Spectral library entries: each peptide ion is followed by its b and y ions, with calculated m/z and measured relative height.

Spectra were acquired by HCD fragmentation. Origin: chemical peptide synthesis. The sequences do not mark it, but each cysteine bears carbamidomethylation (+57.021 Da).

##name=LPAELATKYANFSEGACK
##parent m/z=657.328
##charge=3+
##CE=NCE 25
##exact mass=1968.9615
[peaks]
147.113 = 6 [y1]
211.144 = 28 [b2]
282.181 = 11 [b3]
307.143 = 11 [y2]
399.676 = 3 [y7(2+)]
411.224 = 31 [b4]
435.202 = 17 [y4]
494.279 = 3 [b9(2+)]
524.308 = 14 [b5]
529.798 = 8 [b10(2+)]
564.245 = 14 [y5]
573.748 = 3 [y10(2+)]
595.345 = 6 [b6]
637.795 = 8 [y11(2+)]
651.277 = 44 [y6]
688.319 = 22 [y12(2+)]
696.393 = 6 [b7]
723.838 = 50 [y13(2+)]
780.380 = 56 [y14(2+)]
798.345 = 22 [y7]
824.488 = 6 [b8]
844.901 = 50 [y15(2+)]
880.420 = 100 [y16(2+)]
912.388 = 19 [y8]
928.946 = 47 [y17(2+)]
983.425 = 14 [y9]
1146.488 = 14 [y10]

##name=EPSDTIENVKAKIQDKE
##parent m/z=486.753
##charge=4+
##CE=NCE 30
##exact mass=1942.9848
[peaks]
148.060 = 18 [y1]
227.103 = 1 [b2]
276.155 = 16 [y2]
316.666 = 4 [y5(2+)]
380.714 = 2 [y6(2+)]
391.182 = 8 [y3]
391.559 = 8 [y10(3+)]
416.232 = 8 [y7(2+)]
434.574 = 26 [y11(3+)]
472.268 = 49 [y12(3+)]
480.280 = 19 [y8(2+)]
505.951 = 46 [y13(3+)]
518.611 = 2 [b14(3+)]
519.241 = 9 [y4]
529.814 = 10 [y9(2+)]
544.293 = 21 [y14(3+)]
573.304 = 21 [y15(3+)]
586.835 = 34 [y10(2+)]
605.655 = 2 [y16(3+)]
632.325 = 9 [y5]
651.357 = 100 [y11(2+)]
656.841 = 2 [b12(2+)]
707.899 = 39 [y12(2+)]
713.383 = 2 [b13(2+)]
758.422 = 36 [y13(2+)]
760.420 = 4 [y6]
815.936 = 8 [y14(2+)]
831.457 = 8 [y7]
959.552 = 6 [y8]

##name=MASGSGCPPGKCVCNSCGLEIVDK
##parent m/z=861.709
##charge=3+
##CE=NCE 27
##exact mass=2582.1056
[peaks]
147.113 = 3 [y1]
203.085 = 7 [b2]
262.140 = 8 [y2]
290.117 = 3 [b3]
361.208 = 7 [y3]
474.292 = 3 [y4]
651.223 = 8 [b7]
773.440 = 3 [y7]
869.900 = 5 [y15(2+)]
918.426 = 12 [y16(2+)]
933.471 = 5 [y8]
966.952 = 100 [y17(2+)]
1020.503 = 5 [y9]
1030.444 = 3 [b11]
1046.968 = 7 [y18(2+)]
1075.479 = 15 [y19(2+)]
1118.995 = 5 [y20(2+)]
1134.546 = 10 [y10]
1147.505 = 12 [y21(2+)]
1191.021 = 24 [y22(2+)]
1226.540 = 7 [y23(2+)]
1294.577 = 5 [y11]
1553.676 = 3 [y13]

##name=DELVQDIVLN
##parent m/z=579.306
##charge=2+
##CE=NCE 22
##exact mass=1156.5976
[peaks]
133.061 = 100 [y1]
245.077 = 17 [b2]
246.145 = 61 [y2]
345.213 = 16 [y3]
358.161 = 28 [b3]
457.229 = 21 [b4]
458.297 = 6 [y4]
585.288 = 6 [b5]
700.315 = 18 [b6]
701.383 = 13 [y6]
800.451 = 6 [y7]
813.399 = 36 [b7]
912.467 = 67 [b8]
1025.551 = 28 [b9]

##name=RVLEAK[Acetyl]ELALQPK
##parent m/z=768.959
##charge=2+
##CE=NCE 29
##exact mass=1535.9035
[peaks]
147.113 = 7 [y1]
244.166 = 94 [y2]
370.227 = 1 [b6(2+)]
372.224 = 7 [y3]
434.748 = 8 [b7(2+)]
485.308 = 5 [y4]
491.290 = 18 [b8(2+)]
498.303 = 6 [b4]
526.809 = 23 [b9(2+)]
556.345 = 3 [y5]
569.341 = 2 [b5]
583.351 = 4 [b10(2+)]
647.380 = 1 [b11(2+)]
669.429 = 3 [y6]
739.446 = 5 [b6]
868.489 = 15 [b7]
981.573 = 10 [b8]
1039.615 = 3 [y9]
1052.610 = 30 [b9]
1165.694 = 39 [b10]
1293.753 = 100 [b11]

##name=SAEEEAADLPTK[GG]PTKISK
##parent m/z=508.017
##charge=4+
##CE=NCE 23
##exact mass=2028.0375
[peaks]
147.113 = 1 [y1]
159.076 = 8 [b2]
288.119 = 2 [b3]
371.892 = 19 [y9(3+)]
409.587 = 4 [y10(3+)]
417.162 = 3 [b4]
447.929 = 1 [y11(3+)]
458.285 = 1 [y7(2+)]
471.608 = 3 [y12(3+)]
546.204 = 7 [b5]
557.335 = 100 [y9(2+)]
581.316 = 2 [y15(3+)]
613.877 = 10 [y10(2+)]
617.241 = 11 [b6]
624.330 = 4 [y16(3+)]
671.390 = 23 [y11(2+)]
673.424 = 2 [y6]
688.278 = 4 [b7]
706.909 = 10 [y12(2+)]
742.428 = 6 [y13(2+)]
803.305 = 24 [b8]
806.949 = 3 [y14(2+)]
916.389 = 1 [b9]

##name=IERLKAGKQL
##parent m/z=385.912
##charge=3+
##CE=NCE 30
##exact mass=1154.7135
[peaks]
132.102 = 15 [y1]
200.121 = 1 [b3(2+)]
243.134 = 15 [b2]
260.160 = 9 [y2]
320.711 = 6 [b5(2+)]
356.229 = 12 [b6(2+)]
384.740 = 2 [b7(2+)]
388.255 = 3 [y3]
399.235 = 13 [b3]
445.277 = 6 [y4]
448.787 = 50 [b8(2+)]
457.301 = 16 [y8(2+)]
512.319 = 5 [b4]
512.817 = 23 [b9(2+)]
516.314 = 12 [y5]
521.822 = 100 [y9(2+)]
640.414 = 13 [b5]
711.451 = 2 [b6]
768.473 = 5 [b7]
896.568 = 4 [b8]

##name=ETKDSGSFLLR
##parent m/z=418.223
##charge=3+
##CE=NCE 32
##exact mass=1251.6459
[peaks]
175.119 = 31 [y1]
201.147 = 3 [y3(2+)]
274.681 = 4 [y4(2+)]
288.203 = 72 [y2]
401.287 = 100 [y3]
474.219 = 1 [b4]
511.785 = 1 [y9(2+)]
548.355 = 39 [y4]
618.273 = 1 [b6]
635.388 = 8 [y5]
692.409 = 2 [y6]
705.305 = 2 [b7]
779.441 = 2 [y7]
894.468 = 4 [y8]

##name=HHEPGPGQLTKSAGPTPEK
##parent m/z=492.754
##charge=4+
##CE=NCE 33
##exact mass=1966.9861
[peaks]
147.113 = 23 [y1]
187.108 = 2 [y3(2+)]
202.587 = 5 [b3(2+)]
251.114 = 54 [b4(2+)]
275.125 = 72 [b2]
276.155 = 6 [y2]
279.625 = 30 [b5(2+)]
286.158 = 7 [y5(2+)]
314.669 = 2 [y6(2+)]
328.151 = 13 [b6(2+)]
356.662 = 16 [b7(2+)]
373.208 = 78 [y3]
404.168 = 58 [b3]
420.691 = 21 [b8(2+)]
457.751 = 11 [y9(2+)]
470.924 = 23 [y14(3+)]
474.256 = 9 [y4]
477.233 = 5 [b9(2+)]
508.275 = 14 [y10(2+)]
522.282 = 5 [y16(3+)]
558.242 = 100 [b5]
564.817 = 20 [y11(2+)]
571.309 = 12 [y5]
628.330 = 29 [y6]
628.846 = 8 [y12(2+)]
635.320 = 1 [b12(2+)]
657.357 = 44 [y13(2+)]
699.367 = 31 [y7]
705.883 = 28 [y14(2+)]
712.316 = 10 [b7]
734.394 = 10 [y15(2+)]
782.920 = 5 [y16(2+)]
786.399 = 52 [y8]
840.375 = 8 [b8]
914.494 = 15 [y9]
1015.542 = 18 [y10]
1128.626 = 9 [y11]

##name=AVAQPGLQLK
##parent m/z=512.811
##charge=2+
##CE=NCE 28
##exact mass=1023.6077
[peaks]
147.113 = 2 [y1]
171.113 = 33 [b2]
242.150 = 10 [b3]
260.197 = 1 [y2]
328.211 = 7 [y6(2+)]
370.208 = 6 [b4]
388.255 = 3 [y3]
392.240 = 1 [y7(2+)]
427.758 = 1 [y8(2+)]
558.361 = 3 [y5]
655.414 = 100 [y6]
783.472 = 4 [y7]
854.509 = 28 [y8]

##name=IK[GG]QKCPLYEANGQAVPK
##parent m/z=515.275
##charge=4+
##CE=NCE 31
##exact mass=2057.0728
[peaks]
147.113 = 15 [y1]
207.639 = 1 [y4(2+)]
244.166 = 100 [y2]
343.234 = 13 [y3]
356.229 = 7 [b2]
386.710 = 8 [b5(2+)]
414.271 = 31 [y4]
435.237 = 8 [b6(2+)]
484.288 = 5 [b3]
491.779 = 25 [b7(2+)]
506.257 = 3 [b12(3+)]
542.330 = 7 [y5]
573.310 = 21 [b8(2+)]
599.351 = 15 [y6]
612.383 = 3 [b4]
637.832 = 26 [b9(2+)]
673.350 = 20 [b10(2+)]
713.394 = 7 [y7]
730.372 = 4 [b11(2+)]
758.882 = 19 [b12(2+)]
772.413 = 7 [b5]
784.431 = 4 [y8]
869.466 = 4 [b6]
982.550 = 7 [b7]
1145.614 = 3 [b8]

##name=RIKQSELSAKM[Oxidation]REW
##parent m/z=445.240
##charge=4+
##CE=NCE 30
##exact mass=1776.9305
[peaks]
199.647 = 5 [b3(2+)]
205.097 = 24 [y1]
263.677 = 37 [b4(2+)]
270.192 = 58 [b2]
307.193 = 8 [b5(2+)]
371.714 = 16 [b6(2+)]
383.189 = 11 [y5(2+)]
398.287 = 100 [b3]
418.708 = 11 [y6(2+)]
428.256 = 5 [b7(2+)]
462.224 = 45 [y7(2+)]
471.772 = 8 [b8(2+)]
482.273 = 8 [b12(3+)]
490.241 = 21 [y3]
507.291 = 16 [b9(2+)]
518.766 = 47 [y8(2+)]
525.287 = 11 [b13(3+)]
526.346 = 11 [b4]
571.338 = 5 [b10(2+)]
583.287 = 18 [y9(2+)]
626.803 = 74 [y10(2+)]
637.276 = 45 [y4]
690.832 = 5 [y11(2+)]
742.421 = 8 [b6]
765.371 = 11 [y5]
836.408 = 5 [y6]
923.440 = 13 [y7]

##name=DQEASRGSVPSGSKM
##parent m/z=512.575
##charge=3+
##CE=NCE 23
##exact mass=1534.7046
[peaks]
150.058 = 2 [y1]
244.093 = 31 [b2]
303.649 = 91 [y6(2+)]
344.156 = 1 [b6(2+)]
353.184 = 2 [y7(2+)]
373.135 = 8 [b3]
416.183 = 13 [b8(2+)]
422.207 = 2 [y4]
444.173 = 1 [b4]
465.717 = 12 [b9(2+)]
503.261 = 2 [y10(2+)]
509.239 = 6 [y5]
546.777 = 11 [y11(2+)]
582.296 = 35 [y12(2+)]
606.292 = 64 [y6]
646.817 = 100 [y13(2+)]
705.360 = 1 [y7]
831.359 = 10 [b8]
930.428 = 28 [b9]